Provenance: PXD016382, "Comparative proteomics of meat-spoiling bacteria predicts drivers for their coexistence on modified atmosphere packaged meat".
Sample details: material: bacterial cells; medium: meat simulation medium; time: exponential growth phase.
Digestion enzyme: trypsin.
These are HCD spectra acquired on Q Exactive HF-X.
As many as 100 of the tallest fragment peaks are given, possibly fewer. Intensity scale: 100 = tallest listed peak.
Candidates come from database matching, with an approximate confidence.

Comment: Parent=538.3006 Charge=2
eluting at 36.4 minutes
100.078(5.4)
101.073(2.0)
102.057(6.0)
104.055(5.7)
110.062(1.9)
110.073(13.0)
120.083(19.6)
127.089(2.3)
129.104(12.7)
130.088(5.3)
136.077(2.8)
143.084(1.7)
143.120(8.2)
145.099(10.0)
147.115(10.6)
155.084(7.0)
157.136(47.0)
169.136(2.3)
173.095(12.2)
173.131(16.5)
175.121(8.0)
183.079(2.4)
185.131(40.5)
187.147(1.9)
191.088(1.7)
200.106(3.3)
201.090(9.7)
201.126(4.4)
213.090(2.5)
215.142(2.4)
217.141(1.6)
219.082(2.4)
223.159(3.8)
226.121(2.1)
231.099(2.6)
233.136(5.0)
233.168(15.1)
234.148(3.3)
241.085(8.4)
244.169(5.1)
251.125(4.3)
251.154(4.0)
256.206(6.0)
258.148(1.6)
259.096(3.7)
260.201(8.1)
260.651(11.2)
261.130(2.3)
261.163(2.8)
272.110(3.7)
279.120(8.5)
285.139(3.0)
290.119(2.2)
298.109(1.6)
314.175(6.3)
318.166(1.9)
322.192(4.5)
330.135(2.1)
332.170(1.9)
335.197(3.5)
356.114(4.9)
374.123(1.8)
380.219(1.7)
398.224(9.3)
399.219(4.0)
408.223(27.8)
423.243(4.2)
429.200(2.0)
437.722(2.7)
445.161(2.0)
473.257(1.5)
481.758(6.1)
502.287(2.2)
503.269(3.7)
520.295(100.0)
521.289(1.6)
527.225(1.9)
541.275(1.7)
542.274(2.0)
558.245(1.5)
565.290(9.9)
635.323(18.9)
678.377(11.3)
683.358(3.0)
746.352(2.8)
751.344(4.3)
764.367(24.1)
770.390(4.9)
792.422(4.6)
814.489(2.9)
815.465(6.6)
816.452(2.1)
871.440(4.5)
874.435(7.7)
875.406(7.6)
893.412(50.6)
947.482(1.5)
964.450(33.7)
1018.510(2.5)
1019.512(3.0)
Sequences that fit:
1. LFHITETSK - 99%
Modifications: none | Calculated monoisotopic mass: 1074.5710 Da | Intensity explained: 20% | Cleavages seen: 7 of 8 | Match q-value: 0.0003 | Source protein: DNA-directed RNA polymerase subunit beta' (rpoC, P77839) | Protein's organism: Brochothrix thermosphacta | Neutral mass: 1074.587 Da | Order taken from the database: T5-E6
Assignments:
147.115 → y1
234.148 → y2
335.197 → y3
565.290 → y5
678.377 → y6
408.223 → y7²⁺
481.758 → y8²⁺
261.163 → b2
398.224 → b3
129.104 → y1-H2O
130.088 → y1-NH3
399.219 → y7-H2O²⁺
233.168 → a2
102.057 → E immonium
110.073 → H immonium
120.083 → F immonium
Likely interfering peptide: LAEEDPTFR/2 at m/z 539.27, with y1 175.121, b2 185.131, b3 314.175, y2 322.192, y3 423.243, y4 520.295, b5 558.245, y5 635.323, y6 764.367, y7 893.412, y8 964.450